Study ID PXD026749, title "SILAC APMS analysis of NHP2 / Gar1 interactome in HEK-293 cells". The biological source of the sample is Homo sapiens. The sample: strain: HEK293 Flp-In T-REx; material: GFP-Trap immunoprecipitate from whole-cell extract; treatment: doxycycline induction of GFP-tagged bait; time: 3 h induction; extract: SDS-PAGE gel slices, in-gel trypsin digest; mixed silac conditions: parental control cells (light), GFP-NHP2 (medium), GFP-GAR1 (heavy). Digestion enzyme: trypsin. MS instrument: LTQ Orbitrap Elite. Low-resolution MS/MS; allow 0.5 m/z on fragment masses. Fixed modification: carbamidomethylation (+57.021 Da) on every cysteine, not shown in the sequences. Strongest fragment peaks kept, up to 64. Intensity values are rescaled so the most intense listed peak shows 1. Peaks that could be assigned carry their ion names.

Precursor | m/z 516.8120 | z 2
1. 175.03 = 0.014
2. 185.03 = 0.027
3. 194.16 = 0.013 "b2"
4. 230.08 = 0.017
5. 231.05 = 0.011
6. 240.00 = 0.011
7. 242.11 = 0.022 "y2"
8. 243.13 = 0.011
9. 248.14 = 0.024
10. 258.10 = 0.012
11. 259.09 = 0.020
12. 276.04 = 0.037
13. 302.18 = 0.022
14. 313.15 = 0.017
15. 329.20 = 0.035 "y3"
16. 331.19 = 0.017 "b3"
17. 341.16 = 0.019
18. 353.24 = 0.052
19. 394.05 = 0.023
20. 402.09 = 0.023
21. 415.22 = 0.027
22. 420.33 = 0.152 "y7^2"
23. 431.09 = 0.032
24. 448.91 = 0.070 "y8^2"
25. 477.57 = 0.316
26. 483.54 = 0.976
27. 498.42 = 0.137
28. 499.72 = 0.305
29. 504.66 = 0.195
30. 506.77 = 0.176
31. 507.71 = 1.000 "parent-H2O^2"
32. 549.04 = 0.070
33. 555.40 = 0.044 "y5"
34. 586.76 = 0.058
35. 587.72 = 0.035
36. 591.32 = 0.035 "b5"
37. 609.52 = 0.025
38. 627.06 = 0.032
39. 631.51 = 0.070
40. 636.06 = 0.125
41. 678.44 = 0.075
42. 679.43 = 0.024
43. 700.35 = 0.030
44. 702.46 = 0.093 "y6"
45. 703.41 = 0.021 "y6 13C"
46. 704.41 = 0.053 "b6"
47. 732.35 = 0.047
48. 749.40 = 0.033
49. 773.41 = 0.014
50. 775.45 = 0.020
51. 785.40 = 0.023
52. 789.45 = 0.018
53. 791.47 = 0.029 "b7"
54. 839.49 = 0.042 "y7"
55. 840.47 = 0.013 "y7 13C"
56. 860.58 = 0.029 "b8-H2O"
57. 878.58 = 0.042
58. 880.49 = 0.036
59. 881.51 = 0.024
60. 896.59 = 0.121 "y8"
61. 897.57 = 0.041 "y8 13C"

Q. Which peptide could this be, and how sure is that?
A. K[+8.0142]GHFLLSSK[+8.0142] [99%]

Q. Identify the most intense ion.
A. The ion parent-H2O^2 accounts for m/z 507.71: the whole peptide after loss of water.

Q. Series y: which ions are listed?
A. y2, y3, y5, y6, y7 and y8.

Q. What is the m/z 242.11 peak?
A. Peak at m/z 242.11, assigned y2: the last 2 residues (SK), charge 1+.